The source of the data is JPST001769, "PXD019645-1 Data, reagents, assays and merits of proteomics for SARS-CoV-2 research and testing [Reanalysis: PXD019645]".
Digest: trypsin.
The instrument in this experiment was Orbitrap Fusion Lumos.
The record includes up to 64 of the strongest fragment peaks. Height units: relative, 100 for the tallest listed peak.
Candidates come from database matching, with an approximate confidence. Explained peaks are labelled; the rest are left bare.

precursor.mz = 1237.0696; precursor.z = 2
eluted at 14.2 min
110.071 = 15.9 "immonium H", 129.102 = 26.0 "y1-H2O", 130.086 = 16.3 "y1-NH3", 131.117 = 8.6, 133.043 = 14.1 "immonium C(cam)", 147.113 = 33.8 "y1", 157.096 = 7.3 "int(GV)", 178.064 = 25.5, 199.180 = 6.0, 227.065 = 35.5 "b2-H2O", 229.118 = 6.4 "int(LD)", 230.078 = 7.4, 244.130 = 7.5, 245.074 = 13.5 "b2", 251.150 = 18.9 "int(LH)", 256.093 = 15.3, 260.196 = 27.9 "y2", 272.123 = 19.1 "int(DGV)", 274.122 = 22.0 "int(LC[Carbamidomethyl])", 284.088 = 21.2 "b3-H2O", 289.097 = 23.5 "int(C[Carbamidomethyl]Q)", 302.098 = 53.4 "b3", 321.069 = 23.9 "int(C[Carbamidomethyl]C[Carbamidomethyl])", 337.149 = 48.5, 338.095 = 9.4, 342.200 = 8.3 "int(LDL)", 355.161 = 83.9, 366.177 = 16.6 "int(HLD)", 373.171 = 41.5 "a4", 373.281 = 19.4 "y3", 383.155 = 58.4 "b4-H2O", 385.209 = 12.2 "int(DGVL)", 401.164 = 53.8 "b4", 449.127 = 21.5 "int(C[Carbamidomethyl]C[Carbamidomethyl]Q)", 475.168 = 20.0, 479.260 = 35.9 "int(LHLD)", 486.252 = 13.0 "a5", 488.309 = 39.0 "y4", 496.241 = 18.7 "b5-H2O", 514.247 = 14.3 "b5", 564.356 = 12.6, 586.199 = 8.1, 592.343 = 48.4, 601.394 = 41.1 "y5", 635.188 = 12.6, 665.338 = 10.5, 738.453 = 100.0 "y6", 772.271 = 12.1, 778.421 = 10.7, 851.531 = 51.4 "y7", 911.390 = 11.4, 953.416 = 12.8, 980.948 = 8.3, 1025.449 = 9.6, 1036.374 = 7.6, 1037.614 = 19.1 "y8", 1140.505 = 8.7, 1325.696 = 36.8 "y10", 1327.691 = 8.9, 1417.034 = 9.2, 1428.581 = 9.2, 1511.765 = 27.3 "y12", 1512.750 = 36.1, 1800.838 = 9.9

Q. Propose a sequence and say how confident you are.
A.
1. EDGVLC[Carbamidomethyl]C[Carbamidomethyl]QGEC[Carbamidomethyl]QWLHLDLIK - 99%